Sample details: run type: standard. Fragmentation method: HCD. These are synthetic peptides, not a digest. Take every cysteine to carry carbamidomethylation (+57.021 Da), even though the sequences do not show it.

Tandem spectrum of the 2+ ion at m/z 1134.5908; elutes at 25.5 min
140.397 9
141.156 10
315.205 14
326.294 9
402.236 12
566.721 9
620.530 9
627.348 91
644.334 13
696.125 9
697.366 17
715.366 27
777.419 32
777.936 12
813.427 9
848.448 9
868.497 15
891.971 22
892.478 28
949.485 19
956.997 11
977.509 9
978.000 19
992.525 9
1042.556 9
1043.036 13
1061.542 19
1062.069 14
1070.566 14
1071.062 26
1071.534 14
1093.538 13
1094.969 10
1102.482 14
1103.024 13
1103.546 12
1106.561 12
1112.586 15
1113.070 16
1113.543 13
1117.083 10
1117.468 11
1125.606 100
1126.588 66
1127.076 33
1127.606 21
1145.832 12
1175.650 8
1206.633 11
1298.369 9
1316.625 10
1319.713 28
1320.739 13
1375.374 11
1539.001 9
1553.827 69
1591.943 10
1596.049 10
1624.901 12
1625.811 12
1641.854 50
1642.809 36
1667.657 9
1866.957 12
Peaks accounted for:
m/z 315.205: y3
m/z 402.236: y4
m/z 627.348: y6
m/z 868.497: y9
m/z 1175.650: y12
m/z 1319.713: y14
m/z 1553.827: y16
m/z 777.419: y16^2
m/z 848.448: y18^2
m/z 891.971: y19^2
m/z 1042.556: y22^2
m/z 644.334: b7
m/z 715.366: b8
m/z 949.485: b10
m/z 1093.538: b12
m/z 1206.633: b13
m/z 1641.854: b18
m/z 1866.957: b20
m/z 977.509: b21^2
m/z 1061.542: b23^2
m/z 697.366: b8-H2O
m/z 1125.606: prec-H2O^2
m/z 892.478: y19^2+i
Proposed sequence: LATAESAAPHGSLGHAGLPQSPAK, firm, 99%
Chemical formula: C98H158N30O32
Intensity explained: 51%
Bond coverage: 13 of 23
Precursor neutral mass: 2267.167 Da